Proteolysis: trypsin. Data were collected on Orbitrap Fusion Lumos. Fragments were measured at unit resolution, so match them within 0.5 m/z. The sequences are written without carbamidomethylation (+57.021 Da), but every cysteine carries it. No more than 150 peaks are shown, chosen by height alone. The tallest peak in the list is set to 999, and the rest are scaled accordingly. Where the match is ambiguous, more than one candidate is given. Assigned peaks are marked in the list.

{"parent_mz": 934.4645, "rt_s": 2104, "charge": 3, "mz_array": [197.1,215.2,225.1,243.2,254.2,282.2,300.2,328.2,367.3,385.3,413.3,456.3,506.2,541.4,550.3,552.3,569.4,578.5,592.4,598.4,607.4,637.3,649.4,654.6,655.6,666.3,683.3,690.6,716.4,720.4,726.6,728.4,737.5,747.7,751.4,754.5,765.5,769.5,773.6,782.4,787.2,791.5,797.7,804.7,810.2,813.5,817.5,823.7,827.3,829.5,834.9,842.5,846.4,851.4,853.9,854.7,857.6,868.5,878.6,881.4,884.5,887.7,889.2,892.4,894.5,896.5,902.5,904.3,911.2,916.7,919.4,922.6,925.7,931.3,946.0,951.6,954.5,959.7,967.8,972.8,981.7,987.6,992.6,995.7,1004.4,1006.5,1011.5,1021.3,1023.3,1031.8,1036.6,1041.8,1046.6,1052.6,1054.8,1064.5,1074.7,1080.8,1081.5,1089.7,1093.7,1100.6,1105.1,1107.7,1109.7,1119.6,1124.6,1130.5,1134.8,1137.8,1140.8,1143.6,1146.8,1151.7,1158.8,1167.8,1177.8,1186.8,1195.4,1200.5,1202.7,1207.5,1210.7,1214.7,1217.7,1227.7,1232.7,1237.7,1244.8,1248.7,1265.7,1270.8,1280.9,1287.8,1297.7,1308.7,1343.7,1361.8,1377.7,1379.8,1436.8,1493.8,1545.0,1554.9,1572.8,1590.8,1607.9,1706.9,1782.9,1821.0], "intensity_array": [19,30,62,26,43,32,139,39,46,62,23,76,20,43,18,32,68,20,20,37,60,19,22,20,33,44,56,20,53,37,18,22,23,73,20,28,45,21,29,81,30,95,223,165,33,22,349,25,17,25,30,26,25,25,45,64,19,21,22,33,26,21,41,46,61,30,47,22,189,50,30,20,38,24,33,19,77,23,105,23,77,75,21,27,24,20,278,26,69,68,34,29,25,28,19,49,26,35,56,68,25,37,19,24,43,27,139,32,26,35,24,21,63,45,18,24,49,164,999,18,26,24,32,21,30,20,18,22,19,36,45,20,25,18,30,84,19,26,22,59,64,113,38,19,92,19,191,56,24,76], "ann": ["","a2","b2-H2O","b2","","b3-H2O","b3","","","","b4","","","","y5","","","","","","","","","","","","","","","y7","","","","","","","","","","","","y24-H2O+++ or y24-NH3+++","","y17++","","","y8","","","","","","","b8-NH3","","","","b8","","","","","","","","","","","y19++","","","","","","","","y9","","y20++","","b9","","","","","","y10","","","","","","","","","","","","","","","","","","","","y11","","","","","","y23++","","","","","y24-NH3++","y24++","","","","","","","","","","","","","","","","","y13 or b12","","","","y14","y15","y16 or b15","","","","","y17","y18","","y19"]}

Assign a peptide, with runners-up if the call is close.
ELGIPDDQLNVNGGAIAIGHPLGCSGAR
Reliability: fairly confident

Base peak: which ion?
Assignment for m/z 1195.4: y24++, i.e. the last 24 residues (PDDQLNVNGGAIAIGHPLGCSGAR), charge 2+.

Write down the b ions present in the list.
b2, b3, b4, b8 and b9.

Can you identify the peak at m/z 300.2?
m/z 300.2 is b3: the first 3 residues (ELG), charge 1+.

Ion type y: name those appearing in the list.
y5, y7, y8, y9, y10, y11, y14, y15, y17, y18, y19, y20, y23 and y24.